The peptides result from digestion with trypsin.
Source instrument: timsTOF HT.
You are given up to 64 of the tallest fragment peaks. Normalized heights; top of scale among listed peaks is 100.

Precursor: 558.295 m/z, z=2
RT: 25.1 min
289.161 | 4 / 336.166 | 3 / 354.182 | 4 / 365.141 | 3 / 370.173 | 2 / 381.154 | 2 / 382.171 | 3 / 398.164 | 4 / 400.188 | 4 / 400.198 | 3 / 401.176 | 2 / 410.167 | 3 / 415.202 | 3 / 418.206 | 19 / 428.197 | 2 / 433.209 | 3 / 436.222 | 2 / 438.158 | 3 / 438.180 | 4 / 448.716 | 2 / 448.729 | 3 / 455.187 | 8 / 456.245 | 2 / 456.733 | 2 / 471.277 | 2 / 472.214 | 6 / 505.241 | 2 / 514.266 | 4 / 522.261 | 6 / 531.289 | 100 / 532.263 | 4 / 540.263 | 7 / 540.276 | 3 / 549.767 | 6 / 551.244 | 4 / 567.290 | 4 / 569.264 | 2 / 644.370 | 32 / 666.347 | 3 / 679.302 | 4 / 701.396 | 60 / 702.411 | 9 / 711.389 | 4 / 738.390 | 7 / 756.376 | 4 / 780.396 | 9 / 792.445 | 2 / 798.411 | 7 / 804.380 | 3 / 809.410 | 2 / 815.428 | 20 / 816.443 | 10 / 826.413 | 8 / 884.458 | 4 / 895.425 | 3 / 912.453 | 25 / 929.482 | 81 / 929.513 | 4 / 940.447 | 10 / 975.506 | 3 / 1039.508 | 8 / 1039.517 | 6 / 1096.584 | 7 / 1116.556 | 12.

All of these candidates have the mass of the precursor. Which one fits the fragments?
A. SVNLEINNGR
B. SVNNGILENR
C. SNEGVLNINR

Option B. b and y ions with a match: 3 for A, 8 for B and 1 for C.

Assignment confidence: 99%
Peak annotations:
m/z 289.16: y2
m/z 398.16: b4-NH3
m/z 400.20: y3-H2O
m/z 401.18: y3-NH3
m/z 418.21: y3
m/z 455.19: b5-NH3
m/z 456.25: y8-H2O²⁺
m/z 456.73: y8-NH3²⁺
m/z 472.21: b5
m/z 514.27: y4-NH3
m/z 531.29: y4
m/z 567.29: b6-H2O
m/z 644.37: y5
m/z 701.40: y6
m/z 798.41: y7-NH3
m/z 809.41: b8-H2O
m/z 815.43: y7
m/z 912.45: y8-NH3
m/z 929.48: y8